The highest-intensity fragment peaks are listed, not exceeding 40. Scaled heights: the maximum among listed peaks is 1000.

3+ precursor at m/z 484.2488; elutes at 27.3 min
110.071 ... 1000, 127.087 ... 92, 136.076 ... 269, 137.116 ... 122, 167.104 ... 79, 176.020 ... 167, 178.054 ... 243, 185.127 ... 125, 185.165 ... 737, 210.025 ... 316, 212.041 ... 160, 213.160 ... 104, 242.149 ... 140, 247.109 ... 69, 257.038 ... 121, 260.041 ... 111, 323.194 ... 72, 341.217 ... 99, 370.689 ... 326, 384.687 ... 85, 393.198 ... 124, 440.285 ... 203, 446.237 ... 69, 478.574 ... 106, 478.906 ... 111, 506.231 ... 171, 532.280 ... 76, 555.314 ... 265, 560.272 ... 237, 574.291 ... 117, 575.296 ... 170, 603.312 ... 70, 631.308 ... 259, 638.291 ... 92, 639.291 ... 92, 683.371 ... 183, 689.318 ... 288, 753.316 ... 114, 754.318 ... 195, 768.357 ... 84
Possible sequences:
  YR[Label:13C(6)15N(4)]TEAHQDVVGR[Label:13C(6)15N(4)] [0.99]
Intensity explained: 45%
Backbone bonds with an ion: 8 of 11
From protein: RNA cytidine acetyltransferase (NAT10, Q9H0A0)
Location: 171-182
Taxon: Homo sapiens
Neutral mass: 1449.725 Da
Stretches of unproven order: Y1-E4
Explained peaks:
110.071 ... 1000 <imm. H>, 127.087 ... 92 <?>, 136.076 ... 269 <imm. Y>, 137.116 ... 122 <?>, 167.104 ... 79 <?>, 176.020 ... 167 <?>, 178.054 ... 243 <?>, 185.127 ... 125 <y1>, 185.165 ... 737 <?>, 210.025 ... 316 <?>, 212.041 ... 160 <?>, 213.160 ... 104 <?>, 242.149 ... 140 <y2>, 247.109 ... 69 <?>, 257.038 ... 121 <?>, 260.041 ... 111 <?>, 323.194 ... 72 <?>, 341.217 ... 99 <y3>, 370.689 ... 326 <?>, 384.687 ... 85 <b6 2+>, 393.198 ... 124 <?>, 440.285 ... 203 <y4>, 446.237 ... 69 <y8 2+>, 478.574 ... 106 <p-NH3 3+>, 478.906 ... 111 <p-NH3 3+ iso1>, 506.231 ... 171 <b8 2+>, 532.280 ... 76 <?>, 555.314 ... 265 <y5>, 560.272 ... 237 <b4>, 574.291 ... 117 <?>, 575.296 ... 170 <?>, 603.312 ... 70 <a5>, 631.308 ... 259 <b5>, 638.291 ... 92 <?>, 639.291 ... 92 <?>, 683.371 ... 183 <y6>, 689.318 ... 288 <?>, 753.316 ... 114 <?>, 754.318 ... 195 <?>, 768.357 ... 84 <?>

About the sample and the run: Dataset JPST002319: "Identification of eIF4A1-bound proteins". Sampled organism(s): Homo sapiens. Experimental condition: strain: HEK293; material: cells; extract: streptavidin pulldown; silac mix: light naive cells vs heavy SBP-tagged eIF4A1-expressing cells. Proteins were cut into peptides with trypsin. Measurements were performed with Q Exactive as the instrument.